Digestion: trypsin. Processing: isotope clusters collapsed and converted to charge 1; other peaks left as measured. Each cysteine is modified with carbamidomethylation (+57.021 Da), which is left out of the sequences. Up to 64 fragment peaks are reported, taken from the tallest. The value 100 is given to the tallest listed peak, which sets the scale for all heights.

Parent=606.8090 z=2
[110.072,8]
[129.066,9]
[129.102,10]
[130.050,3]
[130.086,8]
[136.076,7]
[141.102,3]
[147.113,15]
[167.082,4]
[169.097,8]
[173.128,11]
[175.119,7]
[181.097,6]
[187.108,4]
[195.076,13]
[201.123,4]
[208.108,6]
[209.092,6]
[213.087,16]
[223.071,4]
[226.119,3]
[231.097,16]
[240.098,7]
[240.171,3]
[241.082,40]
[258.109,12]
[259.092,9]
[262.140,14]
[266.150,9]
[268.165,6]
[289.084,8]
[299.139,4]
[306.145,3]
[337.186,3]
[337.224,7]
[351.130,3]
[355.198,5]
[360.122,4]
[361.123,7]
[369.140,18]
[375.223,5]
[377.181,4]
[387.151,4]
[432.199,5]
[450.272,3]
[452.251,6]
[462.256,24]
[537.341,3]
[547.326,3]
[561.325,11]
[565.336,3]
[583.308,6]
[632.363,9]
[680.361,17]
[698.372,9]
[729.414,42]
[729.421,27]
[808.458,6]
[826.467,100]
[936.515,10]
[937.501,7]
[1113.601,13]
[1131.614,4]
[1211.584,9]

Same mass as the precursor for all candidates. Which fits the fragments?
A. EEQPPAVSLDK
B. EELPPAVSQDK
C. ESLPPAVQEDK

Candidate A. Count of matched b and y ions: 10 for A, 3 for B and 2 for C.

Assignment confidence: 99%
Peak annotations: y1-18 129.102, y1-17 130.086, int(PA-28) 141.102, y1 147.113, int(PA) 169.097, int(SL-28) 173.128, int(VS) 187.108, int(SL) 201.123, int(QP) 226.119, a2 231.097, int(EQ-18) 240.098, b2-18 241.082, int(EQ) 258.109, b2 259.092, y2 262.140, int(PPA) 266.150, int(PAV) 268.165, int(PAVS) 355.198, b3-18 369.140, y3 375.223, b3 387.151, int(PPAVS) 452.251, y4 462.256, y5 561.325, int(PPAVSL) 565.336, int(PAVSLD) 583.308, y6 632.363, y7 729.414, y8-18 808.458, y8 826.467, y9-18 936.515, y9-17 937.501